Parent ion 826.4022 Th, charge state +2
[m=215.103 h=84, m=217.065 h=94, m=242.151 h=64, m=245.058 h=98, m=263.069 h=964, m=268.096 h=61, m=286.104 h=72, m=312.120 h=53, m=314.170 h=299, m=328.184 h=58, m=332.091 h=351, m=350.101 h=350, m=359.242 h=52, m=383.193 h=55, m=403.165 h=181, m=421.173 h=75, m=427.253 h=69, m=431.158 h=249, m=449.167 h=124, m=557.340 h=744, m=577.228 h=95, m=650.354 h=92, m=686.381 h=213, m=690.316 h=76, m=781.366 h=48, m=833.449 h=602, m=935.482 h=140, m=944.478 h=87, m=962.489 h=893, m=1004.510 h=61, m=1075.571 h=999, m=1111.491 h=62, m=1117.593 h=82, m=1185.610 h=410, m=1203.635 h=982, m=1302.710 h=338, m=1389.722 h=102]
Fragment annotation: 242.15 [int(QL)]; 245.06 [b2-H2O+]; 263.07 [b2+]; 286.10 [b3-CH4SO+]; 332.09 [b3-H2O+]; 350.10 [b3+]; 359.24 [y3+]; 421.17 [a4+]; 431.16 [b4-H2O+]; 449.17 [b4+]; 557.34 [y5+]; 577.23 [b5+]; 686.38 [y6+]; 690.32 [b6+]; 833.45 [y7+]; 944.48 [y8-H2O+]; 962.49 [y8+]; 1075.57 [y9+]; 1185.61 [y10-H2O+]; 1203.64 [y10+]; 1302.71 [y11+]; 1389.72 [y12+]
Proposed peptide: M[Oxidation]DSVQLEFEPTAIR (prob. 0.99)
Mods: oxidation on M1; Molecular formula: C71H114N18O25S; Precursor mass error: -1.5 ppm; Explained intensity: 85%; Bonds covered: 9 of 13; Protein: ATP-dependent Clp protease ATP-binding subunit ClpX (clpX, B1XN45); Residues: 362-375; Neutral mass: 1650.790 Da; Order not fixed by the main ion series: M1-D2, P10-T11, A12-R14

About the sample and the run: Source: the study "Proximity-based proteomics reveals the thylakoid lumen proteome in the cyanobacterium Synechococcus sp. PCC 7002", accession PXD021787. Species listed for the study: Synechococcus sp. and Picosynechococcus sp. PCC 7002. Sample conditions: strain: PCC 7002; material: cells; medium: A+ medium, 37 °C, continuous light; treatment: biotin-phenol 2.5 mM 30 min then H2O2 10 mM 1 min (APEX2 labelling); extract: streptavidin enrichment of biotinylated proteins, on-bead trypsin digest. The sample was digested using trypsin. Instrument: Q Exactive HF-X. Peaks come from MaxQuant's processed lists, in which most multiply charged fragments are given as 1+.